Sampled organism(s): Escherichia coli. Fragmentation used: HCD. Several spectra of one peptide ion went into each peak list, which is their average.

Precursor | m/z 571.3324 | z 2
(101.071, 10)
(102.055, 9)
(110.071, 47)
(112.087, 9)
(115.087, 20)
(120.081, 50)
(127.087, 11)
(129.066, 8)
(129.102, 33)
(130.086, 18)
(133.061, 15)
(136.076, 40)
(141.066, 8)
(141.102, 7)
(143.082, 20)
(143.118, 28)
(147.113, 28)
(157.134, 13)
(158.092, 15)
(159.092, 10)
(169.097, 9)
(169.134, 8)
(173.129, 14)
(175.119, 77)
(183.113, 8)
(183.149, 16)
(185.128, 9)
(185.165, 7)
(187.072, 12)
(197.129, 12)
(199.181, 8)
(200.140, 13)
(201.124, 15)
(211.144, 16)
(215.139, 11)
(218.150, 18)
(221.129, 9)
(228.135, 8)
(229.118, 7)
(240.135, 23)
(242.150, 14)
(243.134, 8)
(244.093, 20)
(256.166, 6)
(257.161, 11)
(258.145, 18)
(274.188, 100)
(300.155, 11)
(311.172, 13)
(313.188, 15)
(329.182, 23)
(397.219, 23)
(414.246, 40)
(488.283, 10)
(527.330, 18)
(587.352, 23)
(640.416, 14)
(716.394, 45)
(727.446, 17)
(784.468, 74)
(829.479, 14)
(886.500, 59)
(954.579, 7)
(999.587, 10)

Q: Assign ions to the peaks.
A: Imm-E (102.055) | Imm-R-NH3 (112.087) | a2 (115.087) | b2 (143.082) | y1-NH3 (158.092) | y1 (175.119) | int(ALG) (242.150) | b3 (256.166) | y2-NH3 (257.161) | y2 (274.188) | int(GIE) (300.155) | b4 (313.188) | y4 (488.283) | y5 (587.352) | y6 (716.394) | y7 (829.479) | y8 (886.500) | y9 (999.587)

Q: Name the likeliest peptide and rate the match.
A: AALGIEVVDVR
Probability: 0.99
Alternatives: none

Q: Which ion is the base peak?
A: m/z 274.188 represents y2, namely the last 2 residues (VR), charge 1+.